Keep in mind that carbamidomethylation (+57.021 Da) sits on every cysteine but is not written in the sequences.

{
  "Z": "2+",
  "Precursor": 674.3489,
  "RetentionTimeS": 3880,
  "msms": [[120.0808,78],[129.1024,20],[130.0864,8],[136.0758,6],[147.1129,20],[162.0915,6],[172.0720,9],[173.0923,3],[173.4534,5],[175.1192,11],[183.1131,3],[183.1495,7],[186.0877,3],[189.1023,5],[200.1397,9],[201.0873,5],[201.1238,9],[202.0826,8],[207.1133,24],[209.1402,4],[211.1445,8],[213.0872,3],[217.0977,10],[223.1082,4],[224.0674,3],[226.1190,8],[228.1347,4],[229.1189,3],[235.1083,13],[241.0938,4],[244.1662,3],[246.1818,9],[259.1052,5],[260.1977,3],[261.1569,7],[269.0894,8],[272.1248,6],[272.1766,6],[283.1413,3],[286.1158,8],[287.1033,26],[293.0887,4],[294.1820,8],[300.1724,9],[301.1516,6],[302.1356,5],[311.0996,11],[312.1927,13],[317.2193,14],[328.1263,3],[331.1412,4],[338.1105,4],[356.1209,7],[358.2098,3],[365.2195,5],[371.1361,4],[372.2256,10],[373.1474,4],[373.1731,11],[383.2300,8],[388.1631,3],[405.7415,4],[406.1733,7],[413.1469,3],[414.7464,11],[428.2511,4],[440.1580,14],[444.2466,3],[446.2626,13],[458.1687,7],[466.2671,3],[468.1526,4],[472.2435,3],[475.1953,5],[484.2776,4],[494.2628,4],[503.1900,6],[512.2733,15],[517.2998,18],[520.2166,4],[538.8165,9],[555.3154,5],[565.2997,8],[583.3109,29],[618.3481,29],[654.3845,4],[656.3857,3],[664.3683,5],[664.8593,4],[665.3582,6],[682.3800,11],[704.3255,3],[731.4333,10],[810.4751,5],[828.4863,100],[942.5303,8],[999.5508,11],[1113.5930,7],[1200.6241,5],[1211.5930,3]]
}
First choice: FSNGNPLTAEAVK, almost certain
Modifications: none
Molecular formula: C59H94N16O20
Calculated mass: 1346.6830 Da
Precursor mass error: +0.2 ppm
Matched intensity: 65%
Cleavages seen: 12 of 12
From protein: ABC transporter, substrate-binding protein, family 5 (HMPREF0397_1636, D5REK1)
Location: 111-123
Organism: Fusobacterium nucleatum
Fragment ions:
| m/z | ion |
|---|---|
| 120.0808 | imm F |
| 129.1024 | y1-H2O |
| 130.0864 | y1-NH3 |
| 147.1129 | y1 |
| 172.0720 | int(NG) |
| 173.0923 | int(TA) |
| 183.1495 | int(PL-CO) |
| 201.0873 | int(AE) |
| 202.0826 | int(SN) |
| 207.1133 | a2 |
| 211.1445 | int(PL) |
| 217.0977 | b2-H2O |
| 235.1083 | b2 |
| 241.0938 | int(SNG-H2O) |
| 246.1818 | y2 |
| 259.1052 | int(SNG) |
| 272.1248 | int(AEA) |
| 286.1158 | int(NGN) |
| 294.1820 | int(PLT-H2O) |
| 302.1356 | int(TAE) |
| 312.1927 | int(PLT) |
| 317.2193 | y3 |
| 331.1412 | b3-H2O |
| 373.1474 | int(SNGN) |
| 373.1731 | int(TAEA) |
| 383.2300 | int(PLTA) |
| 388.1631 | b4-H2O |
| 405.7415 | y8-H2O 2+ |
| 406.1733 | b4 |
| 414.7464 | y8 2+ |
| 428.2511 | y4-H2O |
| 446.2626 | y4 |
| 503.1900 | b5-NH3 |
| 512.2733 | int(PLTAE) |
| 517.2998 | y5 |
| 520.2166 | b5 |
| 583.3109 | int(PLTAEA) |
| 618.3481 | y6 |
| 731.4333 | y7 |
| 810.4751 | y8-H2O |
| 828.4863 | y8 |
| 942.5303 | y9 |
| 999.5508 | y10 |
| 1113.5930 | y11 |
| 1200.6241 | y12 |

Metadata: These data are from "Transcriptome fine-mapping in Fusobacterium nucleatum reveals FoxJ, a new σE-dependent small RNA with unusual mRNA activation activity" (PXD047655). Material from Fusobacterium nucleatum subsp. nucleatum ATCC 23726 was analysed. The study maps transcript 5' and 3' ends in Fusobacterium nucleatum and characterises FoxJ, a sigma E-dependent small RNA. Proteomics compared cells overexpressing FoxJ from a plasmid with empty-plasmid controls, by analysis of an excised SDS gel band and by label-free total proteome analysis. The enzyme used for digestion was trypsin. These are HCD spectra acquired on Orbitrap Fusion.